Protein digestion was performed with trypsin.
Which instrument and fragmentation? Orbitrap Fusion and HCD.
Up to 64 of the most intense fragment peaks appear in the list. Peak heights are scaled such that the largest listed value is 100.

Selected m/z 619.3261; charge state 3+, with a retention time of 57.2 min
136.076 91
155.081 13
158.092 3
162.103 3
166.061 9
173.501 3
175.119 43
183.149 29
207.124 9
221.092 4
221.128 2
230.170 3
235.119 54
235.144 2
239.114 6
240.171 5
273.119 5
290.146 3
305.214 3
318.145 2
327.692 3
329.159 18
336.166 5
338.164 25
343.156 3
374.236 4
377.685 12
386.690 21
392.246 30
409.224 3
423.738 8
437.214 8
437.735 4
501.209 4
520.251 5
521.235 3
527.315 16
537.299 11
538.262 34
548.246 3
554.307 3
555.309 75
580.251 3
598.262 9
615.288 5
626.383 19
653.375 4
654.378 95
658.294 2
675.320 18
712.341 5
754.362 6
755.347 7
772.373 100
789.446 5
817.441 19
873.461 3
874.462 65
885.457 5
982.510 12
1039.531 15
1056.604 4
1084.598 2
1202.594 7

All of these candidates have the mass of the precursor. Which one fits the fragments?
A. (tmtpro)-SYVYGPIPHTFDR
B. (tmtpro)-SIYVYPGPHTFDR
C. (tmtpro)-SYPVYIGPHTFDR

Answer: A ((tmtpro)-SYVYGPIPHTFDR).

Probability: 0.99
Peaks accounted for: 136.076 immonium Y, 155.081 int. GP, 158.092 y1-NH3, 175.119 y1, 207.124 int. PH-CO, 221.092 int. YG, 235.119 int. PH, 239.114 int. HT, 273.119 y2-NH3, 290.146 y2, 305.214 tag ion, 318.145 int. YGP, 329.159 y5-H2O++, 336.166 int. PHT, 338.164 y5++, 377.685 y6-H2O++, 386.690 y6++, 392.246 b1, 437.214 y3, 501.209 int. HTFD, 520.251 y4-H2O, 521.235 y4-NH3, 527.315 a2, 537.299 b2-H2O, 538.262 y4, 555.309 b2, 598.262 int. PHTFD, 626.383 a3, 654.378 b3, 658.294 y5-NH3, 675.320 y5, 754.362 y6-H2O, 755.347 y6-NH3, 772.373 y6, 789.446 a4, 817.441 b4, 874.462 b5, 885.457 y7, 982.510 y8, 1039.531 y9, 1056.604 a7, 1084.598 b7, 1202.594 y10